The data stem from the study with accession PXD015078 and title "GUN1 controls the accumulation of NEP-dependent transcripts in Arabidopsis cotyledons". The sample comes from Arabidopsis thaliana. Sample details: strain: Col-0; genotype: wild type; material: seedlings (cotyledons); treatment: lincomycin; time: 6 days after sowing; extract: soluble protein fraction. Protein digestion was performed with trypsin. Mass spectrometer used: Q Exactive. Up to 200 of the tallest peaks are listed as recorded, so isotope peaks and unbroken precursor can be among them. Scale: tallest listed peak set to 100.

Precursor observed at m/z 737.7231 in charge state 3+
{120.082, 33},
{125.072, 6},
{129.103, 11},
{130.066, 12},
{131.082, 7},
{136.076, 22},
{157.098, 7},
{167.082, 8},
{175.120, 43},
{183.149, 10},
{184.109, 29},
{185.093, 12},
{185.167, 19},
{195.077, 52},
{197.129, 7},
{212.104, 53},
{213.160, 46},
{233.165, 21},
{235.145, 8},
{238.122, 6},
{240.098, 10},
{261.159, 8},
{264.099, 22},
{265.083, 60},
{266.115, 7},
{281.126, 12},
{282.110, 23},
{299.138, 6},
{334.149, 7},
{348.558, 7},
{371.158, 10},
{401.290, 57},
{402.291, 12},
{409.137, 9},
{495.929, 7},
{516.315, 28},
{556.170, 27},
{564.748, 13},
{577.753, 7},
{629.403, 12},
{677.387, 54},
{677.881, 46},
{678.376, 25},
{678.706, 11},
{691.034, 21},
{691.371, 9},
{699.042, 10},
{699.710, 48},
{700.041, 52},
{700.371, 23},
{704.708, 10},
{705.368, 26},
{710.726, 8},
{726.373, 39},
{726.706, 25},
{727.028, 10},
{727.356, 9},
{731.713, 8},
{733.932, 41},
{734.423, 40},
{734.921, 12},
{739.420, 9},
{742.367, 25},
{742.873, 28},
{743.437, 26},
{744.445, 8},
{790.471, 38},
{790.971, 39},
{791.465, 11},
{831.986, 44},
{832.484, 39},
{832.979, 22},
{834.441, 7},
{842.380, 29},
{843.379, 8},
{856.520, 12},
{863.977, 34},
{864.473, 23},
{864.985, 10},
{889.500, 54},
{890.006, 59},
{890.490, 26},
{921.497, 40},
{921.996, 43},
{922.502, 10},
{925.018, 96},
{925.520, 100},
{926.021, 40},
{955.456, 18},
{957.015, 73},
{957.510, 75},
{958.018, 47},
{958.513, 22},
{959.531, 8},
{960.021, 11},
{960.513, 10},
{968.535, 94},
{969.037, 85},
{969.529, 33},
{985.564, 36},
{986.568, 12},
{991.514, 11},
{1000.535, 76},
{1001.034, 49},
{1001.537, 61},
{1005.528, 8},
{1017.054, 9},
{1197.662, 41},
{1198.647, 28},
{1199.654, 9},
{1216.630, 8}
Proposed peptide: NPSADM(ox)LLRPDELNLDLIR 0.99
Chemical formula: C94H159N27O32S
Calculated monoisotopic mass: 2210.1365 Da
Matched intensity: 64%
Backbone bonds with an ion: 16 of 18
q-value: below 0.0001
Protein: Probable fructokinase-1 (At2g31390, Q9SID0)
Residues: 114-132
Observed mass: 2210.147 Da
Labelled peaks:
m/z 175.120: y1
m/z 401.290: y3
m/z 516.315: y4
m/z 629.403: y5
m/z 743.437: y6
m/z 856.520: y7
m/z 985.564: y8
m/z 1197.662: y10
m/z 677.387: y11 2+
m/z 733.932: y12 2+
m/z 790.471: y13 2+
m/z 863.977: y14 2+
m/z 921.497: y15 2+
m/z 957.015: y16 2+
m/z 1000.535: y17 2+
m/z 699.710: y18 3+
m/z 212.104: b2
m/z 299.138: b3
m/z 968.535: y8-NH3
m/z 831.986: y14-CH4SO 2+
m/z 889.500: y15-CH4SO 2+
m/z 925.018: y16-CH4SO 2+
m/z 991.514: y17-H2O 2+
m/z 195.077: b2-NH3
m/z 281.126: b3-H2O
m/z 282.110: b3-NH3
m/z 184.109: a2
m/z 731.713: parent-H2O 3+
m/z 157.098: internal PS-CO
m/z 167.082: internal PS-H2O
m/z 185.093: internal PS
m/z 371.158: internal PSAD
m/z 402.291: y3 isotope
m/z 700.041: y18 3+ isotope
m/z 700.371: y18 3+ 2nd isotope
m/z 744.445: y6 isotope
m/z 790.971: y13 2+ isotope
m/z 832.484: y14-CH4SO 2+ isotope
m/z 832.979: y14-CH4SO 2+ 2nd isotope
m/z 864.473: y14 2+ isotope
m/z 890.006: y15-CH4SO 2+ isotope
m/z 921.996: y15 2+ isotope
m/z 922.502: y15 2+ 2nd isotope
m/z 925.520: y16-CH4SO 2+ isotope
m/z 926.021: y16-CH4SO 2+ 2nd isotope
m/z 957.510: y16 2+ isotope
m/z 958.018: y16 2+ 2nd isotope
m/z 958.513: y16 2+ 3rd isotope
m/z 986.568: y8 isotope
m/z 1001.034: y17 2+ isotope
m/z 1001.537: y17 2+ 2nd isotope